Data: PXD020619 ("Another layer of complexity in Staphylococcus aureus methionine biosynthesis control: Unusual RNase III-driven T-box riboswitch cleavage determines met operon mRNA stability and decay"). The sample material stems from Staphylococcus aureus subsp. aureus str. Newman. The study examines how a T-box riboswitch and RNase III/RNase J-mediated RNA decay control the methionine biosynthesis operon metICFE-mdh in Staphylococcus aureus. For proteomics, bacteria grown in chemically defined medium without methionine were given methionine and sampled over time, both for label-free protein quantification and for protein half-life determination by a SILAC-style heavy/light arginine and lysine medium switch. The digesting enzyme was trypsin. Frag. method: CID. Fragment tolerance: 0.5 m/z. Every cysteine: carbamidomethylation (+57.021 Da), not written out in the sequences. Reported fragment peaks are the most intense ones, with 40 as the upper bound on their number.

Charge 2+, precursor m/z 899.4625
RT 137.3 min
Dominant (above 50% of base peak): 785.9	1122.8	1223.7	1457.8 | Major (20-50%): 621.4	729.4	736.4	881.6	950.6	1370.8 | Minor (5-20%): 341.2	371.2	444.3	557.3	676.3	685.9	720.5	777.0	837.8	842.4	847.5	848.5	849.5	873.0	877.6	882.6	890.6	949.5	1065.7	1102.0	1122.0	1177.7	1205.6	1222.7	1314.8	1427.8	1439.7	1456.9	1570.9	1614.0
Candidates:
1) NLISFTGDTLDHLWR[Label:13C(6)15N(4)] (confidence 0.99)
Mods: a heavy SILAC label on R15 | Precursor mass error: +1.1 ppm | Matched intensity: 85% | Backbone bonds with an ion: 14 of 14 | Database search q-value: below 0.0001 | Source protein: N-acetylglucosamine-6-phosphate deacetylase (nagA, A0A0H3K7G5) | Location: 330-344 | Species: Staphylococcus aureus | Measured neutral mass: 1796.910 Da
Marked peaks:
m/z 371.2: y2 +WR[Label:13C(6)15N(4)]
m/z 621.4: y4 +HL
m/z 736.4: y5 +D
m/z 849.5: y6 +L
m/z 950.6: y7 +T
m/z 1065.7: y8 +D
m/z 1122.8: y9 +G
m/z 1223.7: y10 +T
m/z 1370.8: y11 +F
m/z 685.9: y11^2
m/z 1457.8: y12 +S
m/z 729.4: y12^2
m/z 1570.9: y13 +I
m/z 785.9: y13^2
m/z 842.4: y14^2 +L
m/z 341.2: b3 +NLI
m/z 848.5: b8
m/z 949.5: b9 +T
m/z 1177.7: b11 +LD
m/z 1314.8: b12 +H
m/z 1427.8: b13 +L
m/z 1614.0: b14 +W
m/z 1205.6: y10-H2O
m/z 1439.7: y12-H2O
m/z 720.5: y12-H2O^2
m/z 777.0: y13-H2O^2
m/z 557.3: b5-H2O
m/z 890.6: p-H2O^2